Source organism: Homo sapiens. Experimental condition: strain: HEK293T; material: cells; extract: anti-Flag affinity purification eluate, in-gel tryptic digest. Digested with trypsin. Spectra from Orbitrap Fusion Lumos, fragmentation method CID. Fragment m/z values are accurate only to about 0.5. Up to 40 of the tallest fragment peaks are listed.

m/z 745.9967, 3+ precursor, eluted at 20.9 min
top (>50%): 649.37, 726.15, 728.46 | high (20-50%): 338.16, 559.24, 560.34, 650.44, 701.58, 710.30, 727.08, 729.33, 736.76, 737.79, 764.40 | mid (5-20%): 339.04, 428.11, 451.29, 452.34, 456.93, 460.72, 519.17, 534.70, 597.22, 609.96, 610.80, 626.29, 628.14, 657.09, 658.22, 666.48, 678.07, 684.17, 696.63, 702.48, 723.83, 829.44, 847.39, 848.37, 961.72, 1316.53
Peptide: AKIDMSSNNGC[Trioxidation]M[Oxidation]RDPTLYR
Assignment confidence: tentative, 55%
Also possible: AKIDM[Oxidation]SSNNGC[Trioxidation]MRDPTLYR [doubtful, 25%]
Neutral mass: 2234.968 Da
Ions assigned for the leading candidate: 338.16: y2 +YR; 451.29: y3 +L; 649.37: y5 +PT; 764.40: y6 +D; 460.72: y7++ +R; 609.96: y9++ +C[Trioxidation]M[Oxidation]; 559.24: b5; 847.39: b8 +SSN; 1316.53: b12; 736.76: b13++ +R; 829.44: b8-H2O; 650.44: y5 iso1